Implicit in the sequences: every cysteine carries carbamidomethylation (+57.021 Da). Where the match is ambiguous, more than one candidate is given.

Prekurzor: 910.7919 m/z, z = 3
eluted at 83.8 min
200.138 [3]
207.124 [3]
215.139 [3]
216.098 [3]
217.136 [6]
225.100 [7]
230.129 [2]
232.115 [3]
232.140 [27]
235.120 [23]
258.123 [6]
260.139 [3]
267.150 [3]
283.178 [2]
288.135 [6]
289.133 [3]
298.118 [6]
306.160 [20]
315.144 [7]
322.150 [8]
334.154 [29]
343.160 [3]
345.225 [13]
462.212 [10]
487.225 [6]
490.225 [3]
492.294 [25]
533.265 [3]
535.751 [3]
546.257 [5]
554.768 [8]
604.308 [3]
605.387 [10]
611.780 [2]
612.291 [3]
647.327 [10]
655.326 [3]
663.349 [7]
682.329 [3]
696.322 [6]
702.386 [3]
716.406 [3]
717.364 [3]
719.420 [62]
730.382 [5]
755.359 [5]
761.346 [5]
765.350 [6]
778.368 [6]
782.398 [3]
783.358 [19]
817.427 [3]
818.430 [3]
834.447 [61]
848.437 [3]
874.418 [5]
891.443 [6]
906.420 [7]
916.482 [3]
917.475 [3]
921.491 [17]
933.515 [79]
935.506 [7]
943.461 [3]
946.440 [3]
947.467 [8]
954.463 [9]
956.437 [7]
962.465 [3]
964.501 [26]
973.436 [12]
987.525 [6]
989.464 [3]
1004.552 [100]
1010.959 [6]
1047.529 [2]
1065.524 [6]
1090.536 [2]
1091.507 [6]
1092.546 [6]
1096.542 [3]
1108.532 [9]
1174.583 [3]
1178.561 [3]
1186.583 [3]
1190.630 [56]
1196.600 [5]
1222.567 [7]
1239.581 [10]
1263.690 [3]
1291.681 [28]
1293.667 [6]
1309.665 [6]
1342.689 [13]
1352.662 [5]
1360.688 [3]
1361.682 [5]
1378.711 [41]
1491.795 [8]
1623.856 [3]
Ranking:
  FWQPHSPGK(+43.01)MLSTWAVDNLFIGR (90%)
Modified residues: carbamylation on K9
Molecular formula: C127H184N34O32S
Error: +0.1 ppm
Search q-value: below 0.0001
Observed mass: 2729.354 Da
Peak assignments: 232.14: y2+, 345.23: y3+, 492.29: y4+, 719.42: y6+, 834.45: y7+, 933.52: y8+, 1004.55: y9+, 1190.63: y10+, 1291.68: y11+, 1378.71: y12+, 1491.80: y13+, 334.15: b2+, 462.21: b3+, 696.32: b5+, 783.36: b6+, 1108.53: b9+, 554.77: b9++, 1239.58: b10+, 1352.66: b11+, 702.39: y6-NH3+, 817.43: y7-NH3+, 916.48: y8-NH3+, 987.53: y9-NH3+, 1360.69: y12-H2O+, 1361.68: y12-NH3+, 917.48: y16-NH3++, 765.35: b6-H2O+, 1091.51: b9-NH3+, 546.26: b9-NH3++, 611.78: b10-NH3++, 306.16: a2+, 755.36: a6+, 207.12: int PH-CO, 225.10: int HS, 230.13: int WA-CO, 235.12: int PH, 258.12: int WA, 260.14: int TW-CO, 288.14: int TW, 315.14: int WQ, 322.15: int PHS, 343.16: int DNL, 647.33: int PHSPGK(+43.01)

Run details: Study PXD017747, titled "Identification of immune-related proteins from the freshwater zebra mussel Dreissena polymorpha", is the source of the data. Sample from Dreissena polymorpha. The enzyme used for digestion was trypsin. The spectra were recorded on Q Exactive HF.